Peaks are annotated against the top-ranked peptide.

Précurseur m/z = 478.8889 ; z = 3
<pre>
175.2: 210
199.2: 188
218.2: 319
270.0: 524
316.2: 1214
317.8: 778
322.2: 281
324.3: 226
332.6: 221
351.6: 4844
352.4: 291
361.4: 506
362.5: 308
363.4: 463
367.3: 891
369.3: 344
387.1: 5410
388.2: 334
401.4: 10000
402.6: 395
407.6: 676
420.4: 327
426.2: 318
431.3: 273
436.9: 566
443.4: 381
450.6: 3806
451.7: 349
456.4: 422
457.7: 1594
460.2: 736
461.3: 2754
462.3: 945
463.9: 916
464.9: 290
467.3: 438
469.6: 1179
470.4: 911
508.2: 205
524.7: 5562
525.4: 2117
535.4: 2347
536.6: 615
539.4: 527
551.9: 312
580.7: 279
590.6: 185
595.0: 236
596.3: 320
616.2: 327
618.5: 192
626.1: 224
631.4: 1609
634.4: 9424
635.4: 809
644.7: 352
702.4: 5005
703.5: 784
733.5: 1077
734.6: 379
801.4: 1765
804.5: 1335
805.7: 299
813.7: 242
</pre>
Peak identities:
* 218.2 = y2
* 420.4 = y4
* 535.4 = y5
* 634.4 = y6
* 317.8 = y6 2+
* 733.5 = y7
* 367.3 = y7 2+
* 804.5 = y8
* 524.7 = y10 2+
* 387.1 = b3
* 631.4 = b5
* 702.4 = b6
* 351.6 = b6 2+
* 801.4 = b7
* 401.4 = b7 2+
* 450.6 = b8 2+
* 551.9 = b10 2+
* 369.3 = b3-H2O
* 316.2 = b5 2+ or y3-NH3
* 388.2 = b3 M+1
* 635.4 = y6 M+1
* 703.5 = b6 M+1
* 734.6 = y7 M+1
* 805.7 = y8 M+1
Suggested sequence: RDDPM(ox)AVVDSDAK (confidence 99%)
Formula: C57H95N17O24S
Monoisotopic mass: 1433.6457 Da
Precursor mass error: -0.5 ppm
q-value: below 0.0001
Neutral mass: 1433.645 Da

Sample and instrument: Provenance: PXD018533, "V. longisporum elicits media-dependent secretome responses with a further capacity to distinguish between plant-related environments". The sample originates from Verticillium longisporum. The sample: strain: Vl43; material: culture supernatant (exoproteome); medium: simulated xylem medium; time: 4 days in test medium after 4 days pre-culture. Protease used: trypsin. Instrument: LTQ Orbitrap Velos, CID. Fragment tolerance: 0.5 m/z.